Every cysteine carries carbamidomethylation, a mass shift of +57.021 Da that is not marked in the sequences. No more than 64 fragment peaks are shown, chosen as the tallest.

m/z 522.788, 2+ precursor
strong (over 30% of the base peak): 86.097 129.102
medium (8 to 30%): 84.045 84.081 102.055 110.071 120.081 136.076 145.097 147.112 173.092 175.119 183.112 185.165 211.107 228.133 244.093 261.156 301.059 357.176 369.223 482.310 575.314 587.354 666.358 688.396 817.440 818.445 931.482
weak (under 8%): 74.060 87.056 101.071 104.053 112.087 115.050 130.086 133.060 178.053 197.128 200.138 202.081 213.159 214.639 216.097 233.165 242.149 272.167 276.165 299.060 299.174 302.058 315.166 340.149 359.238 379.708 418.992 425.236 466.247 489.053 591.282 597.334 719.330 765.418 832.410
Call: INELSNIKN
Chance of being right: 99%
Molecular formula: C44H77N13O16 | Explained intensity: 43% | Cleavages seen: 6 of 8 | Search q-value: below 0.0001 | Species: Nasonia vitripennis | Residues whose order the peaks leave open: S5-I7
Peak labels: [(86.097, "imm. L/I"), (228.133, "b2+"), (84.081, "imm. K-NH3"), (575.314, "y5+"), (261.156, "y2+"), (357.176, "b3+"), (102.055, "imm. E"), (818.445, "y7+ isotope"), (817.440, "y7+"), (688.396, "y6+"), (211.107, "b2-NH3+"), (931.482, "y8+"), (84.045, "imm. E-H2O"), (87.056, "imm. N"), (133.060, "y1+"), (466.247, "y8++"), (115.050, "y1-H2O+"), (200.138, "a2+"), (315.166, "int LSN"), (340.149, "b3-NH3+")]

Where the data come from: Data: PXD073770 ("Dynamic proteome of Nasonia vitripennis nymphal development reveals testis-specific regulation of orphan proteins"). This sample is of Nasonia vitripennis origin. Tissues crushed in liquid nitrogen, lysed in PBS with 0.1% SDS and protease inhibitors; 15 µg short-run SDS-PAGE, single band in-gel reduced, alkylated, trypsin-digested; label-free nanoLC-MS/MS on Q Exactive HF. Protease used: trypsin. Run on Q Exactive HF.